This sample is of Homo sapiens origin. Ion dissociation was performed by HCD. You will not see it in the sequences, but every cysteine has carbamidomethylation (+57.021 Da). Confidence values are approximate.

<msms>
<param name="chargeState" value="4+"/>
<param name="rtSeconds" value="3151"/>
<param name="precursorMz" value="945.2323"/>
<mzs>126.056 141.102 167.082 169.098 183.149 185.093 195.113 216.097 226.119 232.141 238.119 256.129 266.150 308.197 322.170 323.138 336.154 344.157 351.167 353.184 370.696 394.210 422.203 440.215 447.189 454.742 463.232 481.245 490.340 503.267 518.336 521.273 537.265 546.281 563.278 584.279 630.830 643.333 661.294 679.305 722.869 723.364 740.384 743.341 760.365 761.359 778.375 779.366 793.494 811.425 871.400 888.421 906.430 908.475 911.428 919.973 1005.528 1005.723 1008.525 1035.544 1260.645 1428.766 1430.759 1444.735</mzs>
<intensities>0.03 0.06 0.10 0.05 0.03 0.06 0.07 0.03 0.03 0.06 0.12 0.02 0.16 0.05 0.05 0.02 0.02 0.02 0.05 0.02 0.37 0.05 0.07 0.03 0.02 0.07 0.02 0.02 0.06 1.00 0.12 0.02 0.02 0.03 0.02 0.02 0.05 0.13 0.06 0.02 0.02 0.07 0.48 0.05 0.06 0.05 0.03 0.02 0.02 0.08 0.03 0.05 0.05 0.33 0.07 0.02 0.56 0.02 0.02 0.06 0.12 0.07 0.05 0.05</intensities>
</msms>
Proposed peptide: SQQTYAVQPPLPLPGFESPAGPAPSPSAPPAPPWQGR
Est. probability: 90%
Also possible: none
Mods: none
Molecular formula: C174H257N45O50
Error: +1.3 ppm
From protein: Transcriptional enhancer factor TEF-3 (TEAD4, Q15561)
Protein positions: 181-217
Organism: Homo sapiens
Neutral mass: 3776.900 Da
What each peak is:
y2: 232.141
y4: 546.281
y5: 643.333
y5²⁺: 322.170
y6: 740.384
y6²⁺: 370.696
y7: 811.425
y8: 908.475
y8²⁺: 454.742
y9: 1005.528
y9²⁺: 503.267
y12: 1260.645
y12²⁺: 630.830
y14: 1444.735
y14²⁺: 722.869
b2: 216.097
b3: 344.157
b6: 679.305
b7: 778.375
b8: 906.430
y6-NH3: 723.364
b6-H2O: 661.294
b7-H2O: 760.365
b8-H2O: 888.421
internal PA-CO: 141.102
internal SP-H2O: 167.082
internal PA: 169.098
internal SP: 185.093
internal PP: 195.113
internal QP: 226.119
internal SPA-H2O: 238.119
internal SPA: 256.129
internal PAP: 266.150
internal PPL: 308.197
internal TYA: 336.154
internal PAPS: 353.184
internal PAGPA: 394.210
internal PSPSA: 440.215
internal PPLPL: 518.336
internal PSAPPA: 521.273
internal PAPSPS: 537.265